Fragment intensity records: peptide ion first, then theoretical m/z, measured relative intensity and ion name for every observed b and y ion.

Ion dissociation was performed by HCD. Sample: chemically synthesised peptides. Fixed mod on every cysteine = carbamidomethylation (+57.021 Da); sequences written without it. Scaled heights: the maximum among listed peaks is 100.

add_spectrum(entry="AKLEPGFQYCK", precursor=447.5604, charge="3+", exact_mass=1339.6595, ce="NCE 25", mz=[147.113,200.139,235.607,270.163,298.674,299.636,307.143,313.223,372.208,373.171,436.237,442.266,450.208,470.207,539.319,596.340,598.265,635.318,743.409,745.334,802.355,871.467,899.408,1034.531], ab=[16,12,4,6,5,9,30,4,11,18,1,41,60,93,2,100,81,2,27,22,20,5,7,1], label=["y1","b2","y3 2+","b5 2+","b6 2+","y4 2+","y2","b3","b7 2+","y5 2+","b8 2+","b4","y7 2+","y3","b5","b6","y4","y10 2+","b7","y5","y6","b8","y7","b9"])

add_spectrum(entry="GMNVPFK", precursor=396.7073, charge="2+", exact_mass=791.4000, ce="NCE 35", mz=[147.113,189.069,294.181,303.112,391.234,490.302,604.345], ab=[23,13,32,7,100,8,11], label=["y1","b2","y2","b3","y3","y4","y5"])

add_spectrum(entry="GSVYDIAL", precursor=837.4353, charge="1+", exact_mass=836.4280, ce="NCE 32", mz=[203.139,244.129,316.223,407.193,522.219,635.304,706.341], ab=[30,58,10,21,100,60,29], label=["y2","b3","y3","b4","b5","b6","b7"])

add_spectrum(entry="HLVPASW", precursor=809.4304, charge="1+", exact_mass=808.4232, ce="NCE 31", mz=[205.097,251.150,292.129,350.219,363.166,460.219,518.309,559.287,605.341], ab=[5,97,27,100,4,51,5,18,3], label=["y1","b2","y2","b3","y3","y4","b5","y5","b6"])

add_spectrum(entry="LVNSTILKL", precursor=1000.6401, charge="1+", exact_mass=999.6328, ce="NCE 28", mz=[260.197,327.203,373.281,414.235,486.365,515.282,628.366,741.451,788.488], ab=[24,34,23,19,23,63,100,69,34], label=["y2","b3","y3","b4","y4","b5","b6","b7","y7"])

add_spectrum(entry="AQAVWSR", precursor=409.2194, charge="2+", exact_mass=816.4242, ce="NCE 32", mz=[175.119,200.103,262.151,271.140,274.153,448.230,547.299,618.336,746.394], ab=[12,35,9,12,2,27,28,100,1], label=["y1","b2","y2","b3","y4 2+","y3","y4","y5","y6"])

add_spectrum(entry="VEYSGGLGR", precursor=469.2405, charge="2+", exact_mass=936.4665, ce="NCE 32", mz=[175.119,229.118,232.140,273.653,345.224,355.185,392.182,402.246,459.267,546.299,709.363,838.405], ab=[5,43,4,2,2,1,1,5,26,50,100,20], label=["y1","b2","y2","y6 2+","y3","y7 2+","b3","y4","y5","y6","y7","y8"])

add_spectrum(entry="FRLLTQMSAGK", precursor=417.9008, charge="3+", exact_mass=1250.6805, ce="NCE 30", mz=[147.113,204.134,209.134,275.171,304.177,316.200,362.203,380.229,417.261,493.244,530.345,621.302,631.393,722.350,759.451], ab=[24,63,2,41,44,12,100,1,51,79,72,14,29,7,40], label=["y1","y2","b3 2+","y3","b2","b5 2+","y4","b6 2+","b3","y5","b4","y6","b5","y7","b6"])

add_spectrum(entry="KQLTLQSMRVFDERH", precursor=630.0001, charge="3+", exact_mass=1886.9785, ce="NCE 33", mz=[156.077,257.161,312.178,370.245,441.220,545.267,556.247,588.783,652.812,703.316,709.354,724.390,759.878,788.911,802.384,816.420,880.449], ab=[94,15,15,9,100,3,3,8,14,5,17,11,43,3,5,95,62], label=["y1","b2","y2","b3","y3","y8 2+","y4","y9 2+","y10 2+","y5","y11 2+","b12 2+","y12 2+","b13 2+","y6","y13 2+","y14 2+"])

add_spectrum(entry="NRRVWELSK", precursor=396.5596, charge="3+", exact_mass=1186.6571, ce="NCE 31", mz=[147.113,214.130,234.145,263.664,347.229,356.704,421.225,427.252,459.264,476.271,477.767,521.283,526.321,537.314,662.351,841.443], ab=[21,5,10,2,5,6,100,2,2,6,40,47,3,2,2,3], label=["y1","b3 2+","y2","b4 2+","y3","b5 2+","b6 2+","b3","y7 2+","y4","b7 2+","b8 2+","b4","y8 2+","y5","b6"])

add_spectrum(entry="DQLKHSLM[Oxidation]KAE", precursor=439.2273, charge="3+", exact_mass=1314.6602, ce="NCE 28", mz=[148.060,219.098,244.093,304.160,311.669,347.193,347.676,355.185,357.177,411.727,416.205,480.253,485.245,494.228,536.795,549.292,584.811,600.824,607.312,622.331,694.344,709.363,831.403], ab=[35,12,65,6,15,12,9,12,9,6,38,29,6,32,100,9,9,3,9,3,15,3,12], label=["y1","y2","b2","y5 2+","b5 2+","y3","y6 2+","b6 2+","b3","b7 2+","y7 2+","y8 2+","b8 2+","y4","y9 2+","b9 2+","b10 2+","y10 2+","y5","b5","y6","b6","y7"])